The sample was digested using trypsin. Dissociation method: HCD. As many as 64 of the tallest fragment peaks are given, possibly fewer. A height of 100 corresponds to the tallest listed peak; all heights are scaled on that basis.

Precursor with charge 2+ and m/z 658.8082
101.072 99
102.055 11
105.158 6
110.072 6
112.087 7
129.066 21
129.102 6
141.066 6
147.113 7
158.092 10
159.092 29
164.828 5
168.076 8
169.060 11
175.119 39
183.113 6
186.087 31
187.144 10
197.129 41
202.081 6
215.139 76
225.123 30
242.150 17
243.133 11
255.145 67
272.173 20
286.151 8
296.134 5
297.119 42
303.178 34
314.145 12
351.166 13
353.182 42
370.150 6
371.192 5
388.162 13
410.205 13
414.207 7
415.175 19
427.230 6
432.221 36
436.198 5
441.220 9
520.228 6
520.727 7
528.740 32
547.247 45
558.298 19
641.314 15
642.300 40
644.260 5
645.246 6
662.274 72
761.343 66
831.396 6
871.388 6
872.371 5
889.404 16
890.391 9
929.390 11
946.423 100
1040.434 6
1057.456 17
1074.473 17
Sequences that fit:
#1 ELQGQVDDEQR (confidence 99%)
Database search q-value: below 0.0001
Marked peaks: immonium Q (101.07), a1 (102.06), immonium R-NH3 (112.09), y1-NH3 (158.09), y1 (175.12), int. QG (186.09), a2 (215.14), b2-H2O (225.12), int. LQ (242.15), b2 (243.13), y2-NH3 (286.15), y2 (303.18), int. QGQ (314.15), b3-H2O (353.18), b3 (371.19), b4-H2O (410.21), y3-H2O (414.21), int. LQGQ (427.23), y3 (432.22), y7-H2O++ (436.20), y9-H2O++ (528.74), y4 (547.25), y5-H2O (644.26), y5-NH3 (645.25), y5 (662.27), y6 (761.34), y7-H2O (871.39), y7-NH3 (872.37), y7 (889.40), y8-NH3 (929.39), y8 (946.42), y9-NH3 (1057.46), y9 (1074.47)